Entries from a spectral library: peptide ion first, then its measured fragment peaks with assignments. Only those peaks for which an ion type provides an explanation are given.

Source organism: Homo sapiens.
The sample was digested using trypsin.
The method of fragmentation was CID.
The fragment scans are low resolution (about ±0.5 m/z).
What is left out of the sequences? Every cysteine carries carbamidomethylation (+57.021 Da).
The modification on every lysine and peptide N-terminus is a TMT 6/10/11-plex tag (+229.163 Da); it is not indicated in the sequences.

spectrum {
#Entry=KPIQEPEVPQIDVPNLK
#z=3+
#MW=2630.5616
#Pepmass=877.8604
mz           Abund        Annotation
======================================
376.2        4            y1
463.4        3            b4 2+
489.4        2            y2
528.1        12           b5 2+
587.5        8            b1
588.4        2            b1 isotope
627.2        34           y9 2+
641.1        48           b7 2+
676.7        17           y10 2+
690.7        100          b8 2+
700.3        52           y4
701.4        29           y4 isotope
739.0        4            b9 2+
789.8        4            y12 2+
799.5        10           y5
800.5        6            y5 isotope
859.9        18           b11 2+
914.5        14           y6
915.5        8            y6 isotope
917.4        39           b12 2+
925.6        3            b4
967.0        55           b13 2+
1027.7       6            y7
1028.8       4            y7 isotope
1054.7       7            b5
1055.9       5            b5 isotope
1252.7       25           y9
1280.7       2            b7
1281.7       2            b7 isotope
1379.9       21           b8
}
Est. probability: 99%